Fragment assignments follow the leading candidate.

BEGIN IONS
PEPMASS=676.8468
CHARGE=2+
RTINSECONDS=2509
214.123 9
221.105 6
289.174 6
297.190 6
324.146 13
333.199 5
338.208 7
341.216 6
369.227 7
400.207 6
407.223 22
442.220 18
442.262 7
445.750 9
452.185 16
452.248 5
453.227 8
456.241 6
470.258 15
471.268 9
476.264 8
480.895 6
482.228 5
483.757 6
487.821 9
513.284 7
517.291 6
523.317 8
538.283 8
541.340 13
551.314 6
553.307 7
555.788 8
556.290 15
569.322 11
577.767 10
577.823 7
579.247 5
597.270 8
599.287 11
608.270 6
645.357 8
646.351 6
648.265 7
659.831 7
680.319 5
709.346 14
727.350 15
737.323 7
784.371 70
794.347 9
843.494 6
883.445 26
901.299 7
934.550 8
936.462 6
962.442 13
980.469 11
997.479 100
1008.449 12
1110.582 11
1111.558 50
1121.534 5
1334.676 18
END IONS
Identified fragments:
y4 599.287
y5 +Q 727.350
y6 +G 784.371
y7²⁺ +V 442.220
y8 +N 997.479
y9 +L 1110.582
y9²⁺ 555.788
b4 470.258
b5 +V 569.322
b8 +GQE 883.445
y5-H2O 709.346
y8-NH3 980.469
b3-H2O 338.208
b4-H2O 452.248
b4-NH3 453.227
b5-H2O 551.314
a4 442.262
HW internal 324.146
LLN internal 341.216
GQEH internal 452.185
Plausible peptides:
1. ELLNVGQEHWK (prob. 99%)
Modified residues: none
Molecular formula: C61H93N17O18
Bonds covered: 7 of 10
Measured neutral mass: 1351.679 Da
Order taken from the database: E1-L2, H9-K11

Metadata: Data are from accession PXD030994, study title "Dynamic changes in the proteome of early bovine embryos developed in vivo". Organism of origin: Bos taurus. Conditions of this sample: strain: Holstein (donor dams); material: pooled embryos; setting: developed in vivo; time: blastocyst. Digested with trypsin. The spectra were recorded on timsTOF Pro.